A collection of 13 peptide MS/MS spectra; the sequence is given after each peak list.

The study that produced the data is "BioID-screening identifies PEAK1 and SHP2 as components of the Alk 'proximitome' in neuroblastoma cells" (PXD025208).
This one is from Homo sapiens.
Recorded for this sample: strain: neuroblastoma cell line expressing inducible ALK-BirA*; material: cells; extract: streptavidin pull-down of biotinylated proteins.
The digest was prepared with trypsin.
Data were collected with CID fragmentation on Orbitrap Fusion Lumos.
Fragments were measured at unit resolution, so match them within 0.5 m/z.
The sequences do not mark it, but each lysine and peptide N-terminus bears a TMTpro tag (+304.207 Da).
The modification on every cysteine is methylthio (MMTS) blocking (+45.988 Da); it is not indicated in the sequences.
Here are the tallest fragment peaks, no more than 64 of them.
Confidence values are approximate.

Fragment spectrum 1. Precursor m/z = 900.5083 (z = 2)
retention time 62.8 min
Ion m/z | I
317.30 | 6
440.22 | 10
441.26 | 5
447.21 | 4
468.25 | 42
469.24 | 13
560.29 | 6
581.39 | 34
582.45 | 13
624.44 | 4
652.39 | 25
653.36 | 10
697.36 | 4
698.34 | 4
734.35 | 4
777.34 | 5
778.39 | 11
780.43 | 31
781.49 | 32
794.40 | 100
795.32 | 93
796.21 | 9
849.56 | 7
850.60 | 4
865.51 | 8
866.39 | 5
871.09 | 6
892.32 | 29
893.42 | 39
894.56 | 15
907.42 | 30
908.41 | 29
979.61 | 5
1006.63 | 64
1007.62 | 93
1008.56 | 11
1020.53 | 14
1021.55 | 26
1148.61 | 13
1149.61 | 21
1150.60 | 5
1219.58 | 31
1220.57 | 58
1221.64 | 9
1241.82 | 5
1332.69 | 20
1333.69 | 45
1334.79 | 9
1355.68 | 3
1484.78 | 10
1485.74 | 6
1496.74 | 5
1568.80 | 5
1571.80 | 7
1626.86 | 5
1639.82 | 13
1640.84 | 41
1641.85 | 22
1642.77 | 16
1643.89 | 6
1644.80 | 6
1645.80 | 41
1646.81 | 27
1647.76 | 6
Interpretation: YIAQLLPHNEAAR (99%)
Labelled peaks: 317.30 is y_3, 440.22 is a_1, 468.25 is b_1, 469.24 is b_1 iso1, 560.29 is y_5, 581.39 is b_2, 582.45 is b_2 iso1, 624.44 is a_3, 652.39 is b_3, 653.36 is b_3 iso1, 697.36 is y_6, 777.34 is y_7-NH3, 778.39 is b_11^2, 780.43 is b_4, 794.40 is y_7, 865.51 is a_5, 892.32 is precursor-NH3^2, 893.42 is b_5, 894.56 is b_5 iso1, 907.42 is y_8, 1006.63 is b_6, 1020.53 is y_9, 1148.61 is y_10, 1219.58 is y_11, 1332.69 is y_12

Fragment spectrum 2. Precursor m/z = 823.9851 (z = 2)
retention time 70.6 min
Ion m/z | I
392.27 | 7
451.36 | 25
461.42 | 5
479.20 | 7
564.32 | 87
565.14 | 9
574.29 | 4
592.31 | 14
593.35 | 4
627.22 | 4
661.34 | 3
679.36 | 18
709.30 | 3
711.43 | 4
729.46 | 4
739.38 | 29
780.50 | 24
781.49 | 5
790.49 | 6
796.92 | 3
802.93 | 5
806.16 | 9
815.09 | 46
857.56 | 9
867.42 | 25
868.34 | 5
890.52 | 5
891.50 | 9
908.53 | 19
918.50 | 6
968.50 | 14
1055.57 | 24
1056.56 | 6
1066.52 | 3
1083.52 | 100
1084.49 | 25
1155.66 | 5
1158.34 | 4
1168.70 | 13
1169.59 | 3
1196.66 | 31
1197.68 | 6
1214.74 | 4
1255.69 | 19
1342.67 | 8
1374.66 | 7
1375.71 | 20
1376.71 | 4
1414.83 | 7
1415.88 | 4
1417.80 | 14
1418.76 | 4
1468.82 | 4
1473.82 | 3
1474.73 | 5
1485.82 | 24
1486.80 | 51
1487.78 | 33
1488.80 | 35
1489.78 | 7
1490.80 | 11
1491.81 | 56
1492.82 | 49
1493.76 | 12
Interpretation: SSLFQTDLK (99%)
Labelled peaks: 392.27 is b_1, 451.36 is y_1, 479.20 is b_2, 564.32 is y_2 or a_3, 574.29 is b_3-H2O, 592.31 is b_3, 593.35 is b_3 iso1, 661.34 is y_3-H2O, 679.36 is y_3, 711.43 is a_4, 739.38 is b_4, 780.50 is y_4, 781.49 is y_4 iso1, 815.09 is precursor-H2O^2, 867.42 is b_5, 868.34 is b_5 iso1, 890.52 is y_5-H2O, 891.50 is y_5-NH3, 908.53 is y_5, 968.50 is b_6, 1055.57 is y_6, 1056.56 is y_6 iso1, 1066.52 is b_7-NH3, 1083.52 is b_7, 1084.49 is b_7 iso1, 1168.70 is y_7, 1169.59 is y_7 iso1, 1196.66 is b_8, 1197.68 is b_8 iso1, 1255.69 is y_8

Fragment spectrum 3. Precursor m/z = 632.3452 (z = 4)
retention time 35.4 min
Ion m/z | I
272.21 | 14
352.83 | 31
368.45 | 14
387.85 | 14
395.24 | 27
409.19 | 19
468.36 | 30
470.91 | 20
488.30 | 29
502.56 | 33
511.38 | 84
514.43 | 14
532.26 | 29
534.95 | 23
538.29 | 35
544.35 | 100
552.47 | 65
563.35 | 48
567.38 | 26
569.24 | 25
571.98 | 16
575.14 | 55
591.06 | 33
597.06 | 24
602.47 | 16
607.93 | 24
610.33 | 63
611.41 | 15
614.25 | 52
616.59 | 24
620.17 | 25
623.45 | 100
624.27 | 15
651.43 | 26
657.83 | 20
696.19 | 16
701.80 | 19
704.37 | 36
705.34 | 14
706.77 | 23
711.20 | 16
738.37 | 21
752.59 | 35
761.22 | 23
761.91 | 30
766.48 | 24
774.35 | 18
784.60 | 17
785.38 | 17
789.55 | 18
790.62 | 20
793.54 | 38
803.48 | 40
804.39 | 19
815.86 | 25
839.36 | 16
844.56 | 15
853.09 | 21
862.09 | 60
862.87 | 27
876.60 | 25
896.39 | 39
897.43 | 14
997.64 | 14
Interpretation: KTHQPSDEVGTSIEHPR (99%)
Labelled peaks: 272.21 is y_2, 409.19 is y_3, 488.30 is b_3^2, 511.38 is b_8^3, 538.29 is y_4, 544.35 is b_9^3, 552.47 is b_4^2, 651.43 is y_5, 738.37 is y_6, 752.59 is b_15^3, 766.48 is b_8^2, 815.86 is b_9^2, 839.36 is y_7, 844.56 is b_10^2, 896.39 is y_8, 897.43 is y_8 iso1

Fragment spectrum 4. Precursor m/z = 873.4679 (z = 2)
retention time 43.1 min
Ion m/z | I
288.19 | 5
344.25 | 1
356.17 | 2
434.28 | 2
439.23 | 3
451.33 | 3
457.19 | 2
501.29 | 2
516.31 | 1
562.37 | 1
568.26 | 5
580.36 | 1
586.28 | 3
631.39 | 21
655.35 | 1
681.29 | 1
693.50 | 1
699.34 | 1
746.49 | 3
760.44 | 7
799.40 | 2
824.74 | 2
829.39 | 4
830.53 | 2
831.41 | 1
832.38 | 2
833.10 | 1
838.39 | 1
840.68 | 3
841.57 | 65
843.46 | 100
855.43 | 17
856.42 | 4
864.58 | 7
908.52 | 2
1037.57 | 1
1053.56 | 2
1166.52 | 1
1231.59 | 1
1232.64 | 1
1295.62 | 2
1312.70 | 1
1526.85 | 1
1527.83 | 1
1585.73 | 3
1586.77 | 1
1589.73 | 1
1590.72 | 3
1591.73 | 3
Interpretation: EQM[Oxidation]ESQLEK (90%)
Labelled peaks: 451.33 is y_1, 580.36 is y_2, 838.39 is b_4, 864.58 is precursor-H2O^2

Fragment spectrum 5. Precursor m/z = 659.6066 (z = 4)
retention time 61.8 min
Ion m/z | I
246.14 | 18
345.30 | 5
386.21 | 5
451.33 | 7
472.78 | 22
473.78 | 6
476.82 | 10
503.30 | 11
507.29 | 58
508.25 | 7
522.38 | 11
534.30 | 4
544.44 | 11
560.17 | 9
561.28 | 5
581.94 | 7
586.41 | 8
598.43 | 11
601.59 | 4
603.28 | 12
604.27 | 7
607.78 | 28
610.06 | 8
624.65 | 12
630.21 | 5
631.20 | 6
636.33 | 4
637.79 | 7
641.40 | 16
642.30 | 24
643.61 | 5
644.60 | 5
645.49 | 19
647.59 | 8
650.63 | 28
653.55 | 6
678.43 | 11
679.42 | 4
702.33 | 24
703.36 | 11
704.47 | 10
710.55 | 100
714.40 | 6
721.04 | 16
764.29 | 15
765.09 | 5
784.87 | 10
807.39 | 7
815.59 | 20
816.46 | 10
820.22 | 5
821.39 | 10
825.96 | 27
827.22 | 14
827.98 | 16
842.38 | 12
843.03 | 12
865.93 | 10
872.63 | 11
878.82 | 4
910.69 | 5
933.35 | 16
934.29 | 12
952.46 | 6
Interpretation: SDPFQKEQDHLVEEVAR (99%)
Labelled peaks: 246.14 is y_2, 345.30 is y_3, 476.82 is y_8^2, 507.29 is b_2, 508.25 is b_2 iso1, 534.30 is y_9^2, 598.43 is y_10^2, 603.28 is y_5, 702.33 is y_6, 703.36 is y_6 iso1, 710.55 is y_15^3, 721.04 is b_7^2, 784.87 is b_8^2, 815.59 is y_7, 816.46 is y_7 iso1, 842.38 is b_9^2, 952.46 is y_8

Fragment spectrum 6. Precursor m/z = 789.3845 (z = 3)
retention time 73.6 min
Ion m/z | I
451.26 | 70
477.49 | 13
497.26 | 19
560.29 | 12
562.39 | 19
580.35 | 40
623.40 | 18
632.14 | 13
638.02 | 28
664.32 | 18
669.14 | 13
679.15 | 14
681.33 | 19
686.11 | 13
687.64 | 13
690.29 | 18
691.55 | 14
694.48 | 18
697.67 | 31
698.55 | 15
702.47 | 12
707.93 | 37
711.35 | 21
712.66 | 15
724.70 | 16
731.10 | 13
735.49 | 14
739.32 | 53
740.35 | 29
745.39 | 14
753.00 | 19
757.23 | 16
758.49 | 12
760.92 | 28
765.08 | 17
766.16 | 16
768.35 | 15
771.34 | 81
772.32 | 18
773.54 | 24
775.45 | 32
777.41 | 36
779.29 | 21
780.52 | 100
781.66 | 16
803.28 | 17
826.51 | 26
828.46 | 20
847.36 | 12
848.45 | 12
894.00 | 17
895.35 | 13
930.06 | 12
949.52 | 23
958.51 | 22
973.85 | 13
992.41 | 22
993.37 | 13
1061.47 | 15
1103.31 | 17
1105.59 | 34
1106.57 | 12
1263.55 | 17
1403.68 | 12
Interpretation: VAMEEQLGTCQDMEK (99%)
Labelled peaks: 451.26 is y_1, 580.35 is y_2, 623.40 is b_9-H2O^2, 697.67 is b_10-H2O^2, 711.35 is y_3, 735.49 is b_4, 771.34 is b_11^2, 826.51 is y_4, 828.46 is b_12^2, 894.00 is b_13^2, 949.52 is b_14-H2O^2, 958.51 is b_14^2, 992.41 is b_6, 993.37 is b_6 iso1, 1103.31 is y_6, 1105.59 is b_7, 1106.57 is b_7 iso1, 1263.55 is b_9

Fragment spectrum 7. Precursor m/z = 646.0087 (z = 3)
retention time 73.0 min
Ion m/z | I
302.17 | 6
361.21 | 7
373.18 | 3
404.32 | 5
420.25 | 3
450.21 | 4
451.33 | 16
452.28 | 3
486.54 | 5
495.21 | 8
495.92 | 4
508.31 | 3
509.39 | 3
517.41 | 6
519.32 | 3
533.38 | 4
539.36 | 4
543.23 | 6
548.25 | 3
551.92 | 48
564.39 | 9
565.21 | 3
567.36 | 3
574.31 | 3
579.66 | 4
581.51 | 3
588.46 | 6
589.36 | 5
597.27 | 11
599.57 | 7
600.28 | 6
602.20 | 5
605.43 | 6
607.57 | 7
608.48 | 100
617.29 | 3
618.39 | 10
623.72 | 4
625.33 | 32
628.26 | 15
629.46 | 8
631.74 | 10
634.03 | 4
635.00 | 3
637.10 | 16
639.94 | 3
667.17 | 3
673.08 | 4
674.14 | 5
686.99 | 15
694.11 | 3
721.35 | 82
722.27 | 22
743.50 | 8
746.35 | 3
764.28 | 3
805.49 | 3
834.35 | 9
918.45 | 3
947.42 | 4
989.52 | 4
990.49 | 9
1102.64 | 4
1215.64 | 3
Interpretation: SGPSLNELIPDGYNR (90%)
Labelled peaks: 509.39 is y_4, 551.92 is b_8^2, 608.48 is b_9^2, 686.99 is y_12-H2O^2, 721.35 is y_6, 722.27 is y_6 iso1, 746.35 is b_5, 834.35 is y_7, 947.42 is y_8, 989.52 is b_7, 1102.64 is b_8, 1215.64 is b_9

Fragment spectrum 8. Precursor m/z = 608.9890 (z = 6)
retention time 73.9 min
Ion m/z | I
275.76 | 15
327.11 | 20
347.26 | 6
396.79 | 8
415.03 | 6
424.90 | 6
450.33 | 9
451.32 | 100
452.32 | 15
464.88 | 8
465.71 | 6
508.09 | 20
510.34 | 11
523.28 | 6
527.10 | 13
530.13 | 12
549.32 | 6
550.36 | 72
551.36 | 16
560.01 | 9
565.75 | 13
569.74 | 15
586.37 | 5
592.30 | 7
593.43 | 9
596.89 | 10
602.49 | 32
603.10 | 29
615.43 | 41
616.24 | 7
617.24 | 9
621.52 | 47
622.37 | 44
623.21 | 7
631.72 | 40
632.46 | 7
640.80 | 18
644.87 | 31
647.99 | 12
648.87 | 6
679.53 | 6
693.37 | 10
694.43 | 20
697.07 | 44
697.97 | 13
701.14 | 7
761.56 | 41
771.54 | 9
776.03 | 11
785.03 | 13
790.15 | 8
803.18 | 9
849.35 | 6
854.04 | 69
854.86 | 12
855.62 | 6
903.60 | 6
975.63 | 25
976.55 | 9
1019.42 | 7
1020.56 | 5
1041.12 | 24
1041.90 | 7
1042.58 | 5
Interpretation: GLGHGAFGEVYEGQVSGMPNDPSPLQVAVK (99%)
Labelled peaks: 275.76 is y_2^2, 424.90 is y_5^2, 451.32 is y_1, 452.32 is y_1 iso1, 530.13 is y_7^2, 550.36 is y_2, 551.36 is y_2 iso1, 565.75 is b_9^2, 615.43 is b_10^2, 621.52 is y_3, 679.53 is y_10^2, 697.07 is b_11^2, 761.56 is b_12^2, 785.03 is y_12^2, 790.15 is b_13^2, 854.04 is b_14^2, 903.60 is b_15^2, 975.63 is b_17^2, 1041.12 is b_18^2

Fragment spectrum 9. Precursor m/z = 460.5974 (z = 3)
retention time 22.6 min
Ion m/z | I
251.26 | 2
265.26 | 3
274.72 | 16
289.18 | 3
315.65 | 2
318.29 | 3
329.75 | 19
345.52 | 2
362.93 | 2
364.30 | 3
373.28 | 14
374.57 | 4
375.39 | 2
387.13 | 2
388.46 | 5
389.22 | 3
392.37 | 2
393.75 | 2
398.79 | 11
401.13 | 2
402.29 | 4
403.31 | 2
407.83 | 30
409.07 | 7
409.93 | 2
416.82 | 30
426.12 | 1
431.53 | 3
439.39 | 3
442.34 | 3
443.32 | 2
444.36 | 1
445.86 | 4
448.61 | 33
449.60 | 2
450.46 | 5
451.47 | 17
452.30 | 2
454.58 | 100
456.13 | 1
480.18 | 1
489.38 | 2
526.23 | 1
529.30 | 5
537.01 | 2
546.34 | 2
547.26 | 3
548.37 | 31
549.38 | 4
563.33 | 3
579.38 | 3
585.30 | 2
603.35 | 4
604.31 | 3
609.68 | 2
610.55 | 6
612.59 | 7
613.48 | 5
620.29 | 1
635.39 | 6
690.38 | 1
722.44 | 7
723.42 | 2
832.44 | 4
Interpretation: SHESSPK (95%)
Labelled peaks: 274.72 is y_2^2, 329.75 is b_3^2, 373.28 is b_4^2, 407.83 is b_5-H2O^2, 416.82 is b_5^2, 451.47 is y_1, 452.30 is y_1 iso1, 454.58 is precursor-H2O^3, 529.30 is b_2, 548.37 is y_2, 549.38 is y_2 iso1, 635.39 is y_3, 722.44 is y_4, 723.42 is y_4 iso1, 832.44 is b_5

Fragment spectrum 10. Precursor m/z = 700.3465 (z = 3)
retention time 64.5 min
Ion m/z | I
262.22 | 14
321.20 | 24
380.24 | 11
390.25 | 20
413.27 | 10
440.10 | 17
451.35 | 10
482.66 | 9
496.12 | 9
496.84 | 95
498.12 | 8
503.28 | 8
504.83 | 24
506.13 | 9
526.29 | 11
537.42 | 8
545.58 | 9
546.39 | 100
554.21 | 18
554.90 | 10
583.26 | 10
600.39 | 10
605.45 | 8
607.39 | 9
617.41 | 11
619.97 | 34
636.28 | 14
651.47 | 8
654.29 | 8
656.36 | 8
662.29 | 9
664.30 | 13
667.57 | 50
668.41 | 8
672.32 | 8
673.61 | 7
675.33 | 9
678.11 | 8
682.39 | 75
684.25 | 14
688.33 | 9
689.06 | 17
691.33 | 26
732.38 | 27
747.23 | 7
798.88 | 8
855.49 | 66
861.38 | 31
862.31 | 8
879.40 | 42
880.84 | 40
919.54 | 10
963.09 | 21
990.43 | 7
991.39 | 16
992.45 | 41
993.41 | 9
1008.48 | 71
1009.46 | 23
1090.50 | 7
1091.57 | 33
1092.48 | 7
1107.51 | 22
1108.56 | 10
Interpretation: DSEENIVFEDNLQSR (99%)
Labelled peaks: 262.22 is y_2, 390.25 is y_3, 503.28 is y_4, 504.83 is y_8^2, 537.42 is b_7-H2O^2, 546.39 is b_7^2, 554.21 is y_9^2, 617.41 is y_5, 619.97 is b_8^2, 636.28 is b_3, 667.57 is y_11^2, 675.33 is b_9-H2O^2, 684.25 is b_9^2, 732.38 is y_6, 747.23 is b_4-H2O, 798.88 is b_11^2, 855.49 is b_12^2, 861.38 is y_7, 862.31 is y_7 iso1, 879.40 is b_5, 919.54 is b_13^2, 963.09 is b_14^2, 990.43 is y_8-H2O, 992.45 is b_6, 993.41 is b_6 iso1, 1008.48 is y_8, 1009.46 is y_8 iso1, 1090.50 is y_9-NH3, 1091.57 is b_7, 1092.48 is b_7 iso1, 1107.51 is y_9, 1108.56 is y_9 iso1

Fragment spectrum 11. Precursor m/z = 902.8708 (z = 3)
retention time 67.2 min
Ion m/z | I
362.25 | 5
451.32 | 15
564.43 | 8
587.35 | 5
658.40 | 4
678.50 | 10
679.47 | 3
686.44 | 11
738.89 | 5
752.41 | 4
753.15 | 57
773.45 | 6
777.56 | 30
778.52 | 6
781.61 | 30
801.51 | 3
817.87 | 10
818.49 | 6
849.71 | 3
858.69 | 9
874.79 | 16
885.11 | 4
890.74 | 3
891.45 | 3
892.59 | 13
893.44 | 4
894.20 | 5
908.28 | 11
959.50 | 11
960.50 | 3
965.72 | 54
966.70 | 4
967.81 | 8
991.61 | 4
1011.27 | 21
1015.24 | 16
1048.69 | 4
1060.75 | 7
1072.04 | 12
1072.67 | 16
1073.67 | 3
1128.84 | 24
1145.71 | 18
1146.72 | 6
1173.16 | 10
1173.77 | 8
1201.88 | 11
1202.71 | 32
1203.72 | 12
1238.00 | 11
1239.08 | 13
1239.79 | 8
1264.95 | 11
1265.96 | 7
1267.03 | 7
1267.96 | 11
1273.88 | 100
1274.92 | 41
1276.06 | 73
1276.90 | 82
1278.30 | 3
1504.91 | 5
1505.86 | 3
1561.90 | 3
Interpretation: GPQVSGELKGPGVDVNLK (99%)
Labelled peaks: 362.25 is b_1, 451.32 is y_1, 564.43 is y_2, 587.35 is b_3, 658.40 is a_4, 678.50 is y_3, 679.47 is y_3 iso1, 686.44 is b_4, 753.15 is b_9^2, 773.45 is b_5, 777.56 is y_4, 778.52 is y_4 iso1, 781.61 is b_10^2, 817.87 is y_10^2, 849.71 is b_12-H2O^2, 858.69 is b_12^2, 874.79 is y_11^2, 892.59 is y_5, 893.44 is y_5 iso1, 908.28 is b_13^2, 959.50 is b_7, 960.50 is b_7 iso1, 965.72 is b_14^2, 967.81 is y_13^2, 991.61 is y_6, 1011.27 is y_14^2, 1015.24 is b_15^2, 1048.69 is y_7, 1060.75 is y_15^2, 1072.04 is b_16^2, 1128.84 is b_17^2, 1145.71 is y_8, 1146.72 is y_8 iso1, 1173.16 is y_17^2, 1202.71 is y_9, 1203.72 is y_9 iso1, 1504.91 is b_9, 1505.86 is b_9 iso1, 1561.90 is b_10

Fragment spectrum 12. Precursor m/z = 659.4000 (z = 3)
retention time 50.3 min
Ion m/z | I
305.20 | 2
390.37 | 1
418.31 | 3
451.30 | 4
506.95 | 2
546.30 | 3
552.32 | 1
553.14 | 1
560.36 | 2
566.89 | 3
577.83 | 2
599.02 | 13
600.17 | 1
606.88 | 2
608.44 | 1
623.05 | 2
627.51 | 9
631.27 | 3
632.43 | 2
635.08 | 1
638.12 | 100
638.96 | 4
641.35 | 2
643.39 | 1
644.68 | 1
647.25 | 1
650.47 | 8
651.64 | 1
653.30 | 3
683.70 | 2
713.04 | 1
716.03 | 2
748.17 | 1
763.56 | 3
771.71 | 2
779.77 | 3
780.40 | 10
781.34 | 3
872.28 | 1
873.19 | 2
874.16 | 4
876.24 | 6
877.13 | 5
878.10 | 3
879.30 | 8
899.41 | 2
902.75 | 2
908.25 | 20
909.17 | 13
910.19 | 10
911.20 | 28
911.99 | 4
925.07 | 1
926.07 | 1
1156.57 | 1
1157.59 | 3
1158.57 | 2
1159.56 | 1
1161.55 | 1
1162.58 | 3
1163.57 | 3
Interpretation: IQAM[Oxidation]KPMTK (99%)
Labelled peaks: 418.31 is b_1, 451.30 is y_1, 546.30 is b_2, 599.02 is b_5^2, 606.88 is y_5^2, 638.12 is b_6-H2O^2, 763.56 is b_8^2, 779.77 is y_8^2, 780.40 is y_4, 781.34 is y_4 iso1

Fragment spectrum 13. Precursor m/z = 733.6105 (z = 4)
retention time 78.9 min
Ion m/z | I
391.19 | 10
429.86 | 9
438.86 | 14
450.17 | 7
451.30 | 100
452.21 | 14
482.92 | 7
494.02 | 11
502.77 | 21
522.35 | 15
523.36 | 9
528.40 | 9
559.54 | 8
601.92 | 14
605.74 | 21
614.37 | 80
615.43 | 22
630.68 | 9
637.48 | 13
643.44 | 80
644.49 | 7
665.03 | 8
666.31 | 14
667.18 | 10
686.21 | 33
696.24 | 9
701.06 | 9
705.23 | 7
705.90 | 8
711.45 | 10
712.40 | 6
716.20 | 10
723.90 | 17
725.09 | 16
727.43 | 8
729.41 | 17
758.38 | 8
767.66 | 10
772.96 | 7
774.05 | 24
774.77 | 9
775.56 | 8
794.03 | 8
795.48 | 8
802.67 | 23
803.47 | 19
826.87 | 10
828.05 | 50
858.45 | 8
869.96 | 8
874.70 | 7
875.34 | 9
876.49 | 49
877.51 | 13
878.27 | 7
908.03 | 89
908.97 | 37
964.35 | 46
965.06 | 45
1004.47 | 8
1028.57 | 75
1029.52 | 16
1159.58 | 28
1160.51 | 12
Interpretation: GRDDCGTFEDTGPLLQFDYK (99%)
Labelled peaks: 438.86 is y_4^2, 451.30 is y_1, 452.21 is y_1 iso1, 502.77 is y_5^2, 528.40 is b_7^2, 559.54 is y_6^2, 601.92 is b_8^2, 614.37 is y_2, 615.43 is y_2 iso1, 666.31 is b_9^2, 711.45 is y_3-H2O, 723.90 is b_10^2, 729.41 is y_3, 774.77 is b_11^2, 794.03 is b_12-H2O^2, 858.45 is y_4-H2O, 876.49 is y_4, 877.51 is y_4 iso1, 908.03 is b_14^2, 964.35 is b_15^2, 1004.47 is y_5, 1028.57 is b_16^2, 1159.58 is b_18^2